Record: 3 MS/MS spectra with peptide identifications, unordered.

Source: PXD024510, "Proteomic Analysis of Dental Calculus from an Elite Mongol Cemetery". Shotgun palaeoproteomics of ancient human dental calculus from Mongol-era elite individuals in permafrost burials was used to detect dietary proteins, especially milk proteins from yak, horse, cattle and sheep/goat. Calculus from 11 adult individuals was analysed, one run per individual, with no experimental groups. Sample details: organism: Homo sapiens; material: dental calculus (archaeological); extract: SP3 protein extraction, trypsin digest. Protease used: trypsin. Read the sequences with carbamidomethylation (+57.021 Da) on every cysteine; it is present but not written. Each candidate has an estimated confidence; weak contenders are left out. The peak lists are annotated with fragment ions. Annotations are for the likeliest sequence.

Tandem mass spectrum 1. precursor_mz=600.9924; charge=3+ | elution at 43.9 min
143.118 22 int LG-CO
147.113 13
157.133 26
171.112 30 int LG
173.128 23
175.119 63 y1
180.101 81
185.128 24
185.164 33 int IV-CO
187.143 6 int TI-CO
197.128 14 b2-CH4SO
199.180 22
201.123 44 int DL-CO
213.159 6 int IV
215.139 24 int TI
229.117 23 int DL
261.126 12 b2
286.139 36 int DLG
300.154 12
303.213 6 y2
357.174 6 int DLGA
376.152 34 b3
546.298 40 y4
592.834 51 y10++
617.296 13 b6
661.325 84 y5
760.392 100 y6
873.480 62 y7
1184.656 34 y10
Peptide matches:
* LM[+15.9949]DLGAPTIIVN[+0.9840]NEKR (0.95)
Precursor mass error: +5.7 ppm
Precursor neutral mass: 1799.955 Da

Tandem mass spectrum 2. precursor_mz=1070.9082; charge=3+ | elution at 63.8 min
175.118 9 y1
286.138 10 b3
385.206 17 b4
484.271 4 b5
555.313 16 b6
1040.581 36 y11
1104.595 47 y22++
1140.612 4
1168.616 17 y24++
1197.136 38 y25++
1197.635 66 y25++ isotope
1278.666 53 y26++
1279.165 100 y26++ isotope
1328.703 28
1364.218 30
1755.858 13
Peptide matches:
* GLDVVAVYGGAPYGPQIGALRDGAQVVVGTPGR with an M+1 precursor (0.90)
Precursor neutral mass: 3209.703 Da (M+1 peak)

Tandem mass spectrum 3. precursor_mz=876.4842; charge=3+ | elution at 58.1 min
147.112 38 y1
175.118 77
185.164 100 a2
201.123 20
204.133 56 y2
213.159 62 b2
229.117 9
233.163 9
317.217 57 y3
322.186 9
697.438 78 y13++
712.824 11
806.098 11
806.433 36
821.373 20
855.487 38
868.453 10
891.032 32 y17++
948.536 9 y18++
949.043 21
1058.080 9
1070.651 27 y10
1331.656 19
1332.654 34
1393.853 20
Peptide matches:
* VLTEAAM[+15.9949]N[+0.9840]GKSDPLLGLKENVILGK (0.90)
Precursor mass error: +2.1 ppm
Precursor neutral mass: 2626.431 Da